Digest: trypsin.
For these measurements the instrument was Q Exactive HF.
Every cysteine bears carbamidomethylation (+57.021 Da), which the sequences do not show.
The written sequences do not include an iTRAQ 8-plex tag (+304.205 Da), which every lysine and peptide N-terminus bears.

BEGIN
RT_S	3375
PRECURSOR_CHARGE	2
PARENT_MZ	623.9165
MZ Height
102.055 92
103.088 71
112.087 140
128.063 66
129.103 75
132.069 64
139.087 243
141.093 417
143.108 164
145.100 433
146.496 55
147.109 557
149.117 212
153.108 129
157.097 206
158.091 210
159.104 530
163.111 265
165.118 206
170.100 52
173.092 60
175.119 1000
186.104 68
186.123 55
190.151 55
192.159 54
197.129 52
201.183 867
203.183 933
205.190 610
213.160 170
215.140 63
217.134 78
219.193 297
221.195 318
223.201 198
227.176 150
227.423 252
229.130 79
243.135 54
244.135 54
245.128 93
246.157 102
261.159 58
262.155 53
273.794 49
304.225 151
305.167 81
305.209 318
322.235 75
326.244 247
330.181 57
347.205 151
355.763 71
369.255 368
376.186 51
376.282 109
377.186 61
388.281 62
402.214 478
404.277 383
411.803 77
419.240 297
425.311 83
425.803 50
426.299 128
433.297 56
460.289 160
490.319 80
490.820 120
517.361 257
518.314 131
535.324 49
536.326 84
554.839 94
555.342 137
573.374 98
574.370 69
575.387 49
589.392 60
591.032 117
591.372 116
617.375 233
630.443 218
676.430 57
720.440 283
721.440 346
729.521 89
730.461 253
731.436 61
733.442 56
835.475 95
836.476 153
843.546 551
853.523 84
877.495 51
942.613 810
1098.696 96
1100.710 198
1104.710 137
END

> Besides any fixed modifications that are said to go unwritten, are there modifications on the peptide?
No, none.

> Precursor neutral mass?
Result 1245.818 Da; calc: (m/z − 1.00728) × 2.

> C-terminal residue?
Arginine (R)

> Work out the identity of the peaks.
175.119: y1, 419.240: y3, 518.314: y4, 617.375: y5, 730.461: y6, 843.546: y7, 404.277: b1, 517.361: b2, 630.443: b3, 729.521: b4, 158.091: y1-NH3, 402.214: y3-NH3, 376.282: a1, 326.244: internal LIV, 425.311: internal LIVV, 112.087: Imm-R-NH3

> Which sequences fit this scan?
  VLIVVPFR	90%
Another precursor seems to contribute: KIEEIKDFLLTAR/4 at m/z 622.88, with 246.157: y2, 347.205: y3, 460.289: y4, 573.374: y5, 720.440: y6